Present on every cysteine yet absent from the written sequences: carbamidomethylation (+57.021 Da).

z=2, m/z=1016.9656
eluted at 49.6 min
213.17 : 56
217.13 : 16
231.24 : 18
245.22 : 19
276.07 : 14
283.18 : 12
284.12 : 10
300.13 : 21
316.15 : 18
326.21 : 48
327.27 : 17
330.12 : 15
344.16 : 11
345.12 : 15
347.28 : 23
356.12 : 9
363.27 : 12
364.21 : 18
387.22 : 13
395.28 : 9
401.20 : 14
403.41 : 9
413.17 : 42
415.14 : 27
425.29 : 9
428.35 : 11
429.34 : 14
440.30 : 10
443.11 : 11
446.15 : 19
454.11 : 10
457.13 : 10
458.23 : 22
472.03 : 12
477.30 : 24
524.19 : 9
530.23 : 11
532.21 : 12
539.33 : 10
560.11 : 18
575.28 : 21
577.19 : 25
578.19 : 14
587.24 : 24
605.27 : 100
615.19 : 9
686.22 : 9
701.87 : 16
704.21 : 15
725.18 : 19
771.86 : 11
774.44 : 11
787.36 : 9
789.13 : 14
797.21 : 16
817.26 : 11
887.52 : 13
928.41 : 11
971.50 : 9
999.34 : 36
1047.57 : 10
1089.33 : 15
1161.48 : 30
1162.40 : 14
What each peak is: b3-H2O+ 300.13, y3+ 364.21, b4-H2O+ 429.34, y4+ 477.30, b9-NH3+ 928.41
Sequences that fit:
1) STEEDNLGVEYAFTLGCK (high)
Modifications: only the fixed ones
Calculated mass: 2031.9095 Da
Precursor mass error: +3.5 ppm
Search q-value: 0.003
Protein: Putative lipoprotein YvcA (yvcA, O06965)
Taxon: Bacillus subtilis
Neutral mass: 2031.917 Da
Order not fixed by the main ion series: S1-T14, G16-K18

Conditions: The sample derives from Bacillus subtilis subsp. subtilis NCIB 3610 = ATCC 6051 = DSM 10. Cell pellets lysed in 6 M guanidine HCl with heating, methanol precipitation, reduction/alkylation (TCEP/CAA) in urea, overnight trypsin digestion, Strata-X desalting; peptides analysed by nanoLC-MS/MS on Orbitrap instruments. Sample details: strain: NCIB 3610; material: pellicle biofilm cells; time: 32 h. Proteolysis: trypsin. The method of fragmentation was HCD. The fragment scans are low resolution (about ±0.5 m/z).